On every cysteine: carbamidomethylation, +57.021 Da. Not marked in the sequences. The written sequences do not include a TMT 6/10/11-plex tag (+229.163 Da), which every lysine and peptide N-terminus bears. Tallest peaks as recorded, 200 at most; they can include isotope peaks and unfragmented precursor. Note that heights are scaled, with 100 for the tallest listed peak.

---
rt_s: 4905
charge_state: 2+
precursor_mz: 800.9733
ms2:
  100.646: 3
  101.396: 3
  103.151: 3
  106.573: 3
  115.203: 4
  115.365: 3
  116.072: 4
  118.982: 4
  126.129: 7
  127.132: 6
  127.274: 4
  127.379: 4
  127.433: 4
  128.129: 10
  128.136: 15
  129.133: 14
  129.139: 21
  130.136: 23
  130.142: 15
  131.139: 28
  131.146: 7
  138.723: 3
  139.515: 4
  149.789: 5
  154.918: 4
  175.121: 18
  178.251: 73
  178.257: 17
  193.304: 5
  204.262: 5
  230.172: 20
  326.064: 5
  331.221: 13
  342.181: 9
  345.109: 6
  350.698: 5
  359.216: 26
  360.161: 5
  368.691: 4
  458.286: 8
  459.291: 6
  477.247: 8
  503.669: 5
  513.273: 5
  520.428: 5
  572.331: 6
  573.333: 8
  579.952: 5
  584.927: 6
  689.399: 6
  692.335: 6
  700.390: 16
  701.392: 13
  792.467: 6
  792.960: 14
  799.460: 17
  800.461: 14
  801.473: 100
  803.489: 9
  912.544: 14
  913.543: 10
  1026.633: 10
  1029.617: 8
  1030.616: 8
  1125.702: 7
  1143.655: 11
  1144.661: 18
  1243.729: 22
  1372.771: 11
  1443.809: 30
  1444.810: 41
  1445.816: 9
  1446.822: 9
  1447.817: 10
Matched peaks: 131.14 is tag reporter | 359.22 is b1 | 130.14 is tag reporter | 129.14 is tag reporter | 230.17 is tag ion | 175.12 is y1 | 700.39 is b4 | 130.14 is tag reporter | 128.14 is tag reporter | 129.13 is tag reporter | 912.54 is b6 | 331.22 is a1 | 701.39 is b4 isotope | 1143.66 is y11 | 128.13 is tag reporter | 913.54 is b6 isotope | 342.18 is internal-VNQ | 458.29 is b2 | 477.25 is y5 | 1030.62 is y10 isotope | 1029.62 is y10 | 126.13 is tag reporter | 131.15 is tag reporter | 572.33 is b3 | 127.13 is tag reporter | 792.47 is precursor-17(2+) | 689.40 is y7
Proposed peptide: EVNQVILVGGSTR [99%]
Formula: C66[13C]4H122N19[15N]O22; Precursor error: +10.8 ppm; Bond coverage: 7 of 12; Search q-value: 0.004; Species: Desulfitobacterium hafniense; Observed mass: 1599.932 Da; Cleavage: one end was not made by the enzyme; Residues the ladder does not order: V5-I6, L7-V8, G9-T12

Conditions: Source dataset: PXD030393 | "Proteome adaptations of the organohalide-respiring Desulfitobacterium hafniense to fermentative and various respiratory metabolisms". The sample was obtained from Desulfitobacterium hafniense DCB-2. Sample conditions: strain: DCB-2; material: cells; extract: OFF-Gel peptide fraction; fraction: 08. Digestion: trypsin. Run on Orbitrap Fusion Lumos, fragmented with HCD.